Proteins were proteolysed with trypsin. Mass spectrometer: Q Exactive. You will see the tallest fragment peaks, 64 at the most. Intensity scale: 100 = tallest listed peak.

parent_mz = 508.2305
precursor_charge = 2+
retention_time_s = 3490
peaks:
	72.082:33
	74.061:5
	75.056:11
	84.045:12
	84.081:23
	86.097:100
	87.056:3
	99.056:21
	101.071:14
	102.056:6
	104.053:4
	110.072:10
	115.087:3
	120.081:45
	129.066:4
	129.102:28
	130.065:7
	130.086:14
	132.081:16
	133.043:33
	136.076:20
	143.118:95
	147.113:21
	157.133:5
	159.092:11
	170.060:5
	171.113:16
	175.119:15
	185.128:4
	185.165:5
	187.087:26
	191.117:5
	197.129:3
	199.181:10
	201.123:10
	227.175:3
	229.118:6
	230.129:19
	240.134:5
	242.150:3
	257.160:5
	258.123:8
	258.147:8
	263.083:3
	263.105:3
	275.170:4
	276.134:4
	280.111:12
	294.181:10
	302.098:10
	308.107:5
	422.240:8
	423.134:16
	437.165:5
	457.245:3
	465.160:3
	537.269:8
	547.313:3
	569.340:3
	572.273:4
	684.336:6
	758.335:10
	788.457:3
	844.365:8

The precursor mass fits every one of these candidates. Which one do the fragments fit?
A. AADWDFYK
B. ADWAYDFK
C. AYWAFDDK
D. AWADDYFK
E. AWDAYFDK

Best fit: D
Matched b and y ion counts: 3 for A, 3 for B, 1 for C, 6 for D and 4 for E.

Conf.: confident, 99%
Peak annotations: y_1+ 147.113, y_2+ 294.181, y_3+ 457.245, y_4+ 572.273, y_6+ 758.335, b_2+ 258.123, y_1-H2O+ 129.102, y_1-NH3+ 130.086, a_2+ 230.129, Imm-K-NH3 84.081, Imm-F 120.081, Imm-Y 136.076, Imm-W 159.092